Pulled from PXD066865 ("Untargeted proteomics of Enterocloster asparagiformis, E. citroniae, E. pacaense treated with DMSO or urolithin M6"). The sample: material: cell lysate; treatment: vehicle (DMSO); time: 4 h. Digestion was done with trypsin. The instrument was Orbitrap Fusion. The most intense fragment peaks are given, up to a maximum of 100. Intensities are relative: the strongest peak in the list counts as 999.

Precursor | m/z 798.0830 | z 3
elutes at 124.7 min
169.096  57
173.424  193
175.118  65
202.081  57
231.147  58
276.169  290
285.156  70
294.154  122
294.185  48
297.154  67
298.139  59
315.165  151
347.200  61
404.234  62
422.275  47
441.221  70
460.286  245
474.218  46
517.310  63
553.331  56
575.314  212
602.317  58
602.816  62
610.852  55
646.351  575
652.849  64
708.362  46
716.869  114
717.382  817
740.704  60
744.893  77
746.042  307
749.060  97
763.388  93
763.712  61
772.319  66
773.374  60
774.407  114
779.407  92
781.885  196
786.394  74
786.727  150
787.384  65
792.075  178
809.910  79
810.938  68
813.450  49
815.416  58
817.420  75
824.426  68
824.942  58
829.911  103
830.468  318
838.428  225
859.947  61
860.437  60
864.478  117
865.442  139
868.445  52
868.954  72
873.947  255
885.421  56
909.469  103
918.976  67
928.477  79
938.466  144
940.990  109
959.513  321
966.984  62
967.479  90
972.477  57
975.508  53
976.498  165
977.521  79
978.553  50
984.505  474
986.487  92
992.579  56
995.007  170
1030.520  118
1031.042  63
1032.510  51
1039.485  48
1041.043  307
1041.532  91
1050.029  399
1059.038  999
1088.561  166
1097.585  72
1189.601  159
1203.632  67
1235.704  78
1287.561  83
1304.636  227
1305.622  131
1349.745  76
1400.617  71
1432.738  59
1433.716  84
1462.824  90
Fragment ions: {"175.118": "y1 +R", "347.200": "y3 +AT", "460.286": "y4 +L", "575.314": "y5 +D", "717.382": "y7 +AA", "830.468": "y8 +L", "959.513": "y9 +E", "1088.561": "y10 +E", "1189.601": "y11 +T", "1304.636": "y12 +D", "1432.738": "y13 +K", "716.869": "y13(2+)", "809.910": "y15(2+) +SV", "938.466": "y17(2+) +EQ", "995.007": "y18(2+) +L", "1030.520": "y19(2+) +A", "749.060": "y21(3+) +KG", "276.169": "b2 +FK", "404.234": "b4 +GA", "517.310": "b5 +L", "646.351": "b6 +E", "774.407": "b7 +Q", "1203.632": "b11", "602.317": "b11(2+)", "652.849": "b12(2+) +T", "1433.716": "b13 +E", "781.885": "b14(2+) +E", "838.428": "b15(2+) +L", "873.947": "b16(2+) +A", "909.469": "b17(2+) +A", "966.984": "b18(2+) +D", "1059.038": "b20(2+) +LA", "813.450": "y8-NH3", "986.487": "y18-NH3(2+)", "315.165": "b6-NH3(2+)", "708.362": "b13-H2O(2+)", "773.374": "b14-NH3(2+)", "829.911": "b15-NH3(2+)", "865.442": "b16-NH3(2+)", "1050.029": "b20-H2O(2+)", "792.075": "parent-H2O(3+)", "474.218": "internal KDTE", "602.816": "b11(2+) M+1", "967.479": "b18(2+) M+1"}
Peptide: FKGALEQSVKDTEELAADLATR (99%)
Modifications: none
Theoretical neutral mass: 2391.2282 Da
Precursor mass error: -0.4 ppm
Matched intensity: 61%
Bond coverage: 20 of 21
From protein: Phosphoenolpyruvate-protein phosphotransferase (ptsI, C0D234)
Residues: 41-62
Measured neutral mass: 2391.227 Da
Further peaks fit a co-eluting peptide: GVHFDTDLTADDLKELAEKFK (3+, m/z 798.07): b3 294.154, y3 422.275, b4 441.221, b7 772.319, y7 864.478, y8 992.579